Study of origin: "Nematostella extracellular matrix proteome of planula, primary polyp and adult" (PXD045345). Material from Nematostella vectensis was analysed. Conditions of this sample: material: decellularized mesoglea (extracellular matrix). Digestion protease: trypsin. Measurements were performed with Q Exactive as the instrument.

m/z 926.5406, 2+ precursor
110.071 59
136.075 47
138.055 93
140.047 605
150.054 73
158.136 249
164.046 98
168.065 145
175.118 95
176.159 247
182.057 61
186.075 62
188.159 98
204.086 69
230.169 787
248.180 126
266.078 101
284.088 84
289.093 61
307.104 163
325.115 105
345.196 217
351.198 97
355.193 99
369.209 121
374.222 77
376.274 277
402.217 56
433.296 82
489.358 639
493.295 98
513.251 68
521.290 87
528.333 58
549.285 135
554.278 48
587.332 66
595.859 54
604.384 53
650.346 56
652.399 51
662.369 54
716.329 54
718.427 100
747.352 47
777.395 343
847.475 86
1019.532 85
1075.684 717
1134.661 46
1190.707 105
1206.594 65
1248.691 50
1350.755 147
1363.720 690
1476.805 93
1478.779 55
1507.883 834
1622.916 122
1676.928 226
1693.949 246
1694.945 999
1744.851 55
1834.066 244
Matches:
#1 (tmt)-DGFIDK(tmt)NDLK(tmt), 0.99
Modified residues: a TMT 6/10/11-plex tag on the N-terminus, a TMT 6/10/11-plex tag on K6 and a TMT 6/10/11-plex tag on K10; Formula: C75[13C]12H141N16[15N]3O24; Calculated mass: 1851.0710 Da; Mass error: -2.4 ppm; Explained intensity: 49%; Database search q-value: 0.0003; Protein: EF-hand domain-containing protein (NEMVEDRAFT_v1g184228, A7S0P5); Protein positions: 22-31; Protein's organism: Nematostella vectensis; Order taken from the database: none
Assignments:
- 376.274: y1
- 489.358: y2
- 604.384: y3
- 718.427: y4
- 1075.684: y5
- 1190.707: y6
- 595.859: y6²⁺
- 652.399: y7²⁺
- 1507.883: y9
- 345.196: b1
- 402.217: b2
- 549.285: b3
- 662.369: b4
- 777.395: b5
- 1134.661: b6
- 1248.691: b7
- 1363.720: b8
- 1476.805: b9
- 374.222: a2
- 521.290: a3
- 587.332: DK(tmt)N internal
- 230.169: whole tag